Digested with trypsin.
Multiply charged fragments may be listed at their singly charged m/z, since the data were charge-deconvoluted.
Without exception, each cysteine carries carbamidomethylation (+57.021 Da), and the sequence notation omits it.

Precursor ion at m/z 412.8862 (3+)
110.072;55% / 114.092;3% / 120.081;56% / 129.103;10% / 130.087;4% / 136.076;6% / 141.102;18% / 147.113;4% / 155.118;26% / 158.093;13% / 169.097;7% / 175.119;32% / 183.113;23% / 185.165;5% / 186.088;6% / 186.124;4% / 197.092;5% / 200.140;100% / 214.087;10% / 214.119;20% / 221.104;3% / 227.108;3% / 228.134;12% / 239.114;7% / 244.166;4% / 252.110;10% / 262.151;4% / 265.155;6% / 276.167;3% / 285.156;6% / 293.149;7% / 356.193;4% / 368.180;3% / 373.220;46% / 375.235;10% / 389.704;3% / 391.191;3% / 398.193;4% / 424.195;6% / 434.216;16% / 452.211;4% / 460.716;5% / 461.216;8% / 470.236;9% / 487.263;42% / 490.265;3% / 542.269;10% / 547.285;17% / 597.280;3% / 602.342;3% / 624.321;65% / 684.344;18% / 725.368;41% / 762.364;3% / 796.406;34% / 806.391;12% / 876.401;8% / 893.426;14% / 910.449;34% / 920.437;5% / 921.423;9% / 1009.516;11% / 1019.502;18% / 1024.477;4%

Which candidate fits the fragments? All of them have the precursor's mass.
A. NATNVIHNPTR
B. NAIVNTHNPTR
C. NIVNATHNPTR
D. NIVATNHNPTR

Selected: C, NIVNATHNPTR. The counts of b and y ions that match are 6 for A, 7 for B, 10 for C and 8 for D.

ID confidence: confident
Labelled peaks:
110.072 → imm H
158.093 → y(1)-NH3
175.119 → y(1)
186.088 → internal-NA
186.124 → internal-VN-CO
200.140 → a(2)
214.119 → internal-VN
221.104 → internal-TH-H2O
228.134 → b(2)
239.114 → internal-TH
252.110 → internal-HN
276.167 → y(2)
285.156 → internal-VNA
356.193 → y(3)-NH3
373.220 → y(3)
389.704 → y(7)-H2O++
424.195 → internal-NATH
470.236 → y(4)-NH3
487.263 → y(4)
624.321 → y(5)
725.368 → y(6)
796.406 → y(7)
893.426 → y(8)-NH3
910.449 → y(8)
1009.516 → y(9)